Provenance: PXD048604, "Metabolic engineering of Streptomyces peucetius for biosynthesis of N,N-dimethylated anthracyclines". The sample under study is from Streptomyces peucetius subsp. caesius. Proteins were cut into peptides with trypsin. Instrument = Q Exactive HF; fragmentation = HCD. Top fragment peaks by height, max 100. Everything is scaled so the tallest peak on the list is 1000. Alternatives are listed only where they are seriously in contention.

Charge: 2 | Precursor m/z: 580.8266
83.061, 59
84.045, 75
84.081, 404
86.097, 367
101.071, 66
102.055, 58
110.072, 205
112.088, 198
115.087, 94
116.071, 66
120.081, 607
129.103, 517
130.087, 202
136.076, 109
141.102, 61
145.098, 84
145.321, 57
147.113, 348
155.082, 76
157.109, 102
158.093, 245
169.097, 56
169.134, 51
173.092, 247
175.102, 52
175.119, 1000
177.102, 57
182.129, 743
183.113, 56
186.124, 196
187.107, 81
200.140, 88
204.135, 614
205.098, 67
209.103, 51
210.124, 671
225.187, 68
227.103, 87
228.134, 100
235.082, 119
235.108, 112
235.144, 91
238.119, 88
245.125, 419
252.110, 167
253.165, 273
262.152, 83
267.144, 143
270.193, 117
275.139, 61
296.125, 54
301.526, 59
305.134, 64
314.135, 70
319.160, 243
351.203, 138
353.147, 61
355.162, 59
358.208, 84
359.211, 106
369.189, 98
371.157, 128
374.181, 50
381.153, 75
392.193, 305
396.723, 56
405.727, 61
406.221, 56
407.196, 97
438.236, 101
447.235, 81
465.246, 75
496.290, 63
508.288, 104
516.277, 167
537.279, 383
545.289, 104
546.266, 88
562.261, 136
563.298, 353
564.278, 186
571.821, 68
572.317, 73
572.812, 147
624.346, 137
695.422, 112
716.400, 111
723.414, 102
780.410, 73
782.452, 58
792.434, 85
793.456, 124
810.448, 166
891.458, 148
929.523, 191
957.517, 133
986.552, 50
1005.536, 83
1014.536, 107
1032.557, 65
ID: LRPEQVSFGK (99%)
Calculated mass: 1159.6350 Da; Matched intensity: 38%; Backbone bonds with an ion: 7 of 9; From protein: Acyl-CoA dehydrogenase family protein (OGH68_07505, A0ABY6I2X1); Taxon: Streptomyces peucetius
Annotation:
204.135	y2
120.081	imm F
129.103	y1-H2O
84.081	imm K-NH3
86.097	imm L/I
147.113	y1
253.165	b2-NH3
130.087	y1-NH3
112.088	imm R-NH3
186.124	y2-H2O
929.523	a8
810.448	b7
891.458	y8
351.203	y3
624.346	b5
957.517	b8
270.193	b2
695.422	a6
1014.536	b9
723.414	b6
438.236	y4
792.434	b7-H2O
187.107	y2-NH3
84.045	imm E-H2O
572.317	precursor-NH3++
571.821	precursor-H2O++
101.071	imm Q
496.290	b4
405.727	b7++
355.162	internal PEQ
102.055	imm E
782.452	a7
396.723	b7-H2O++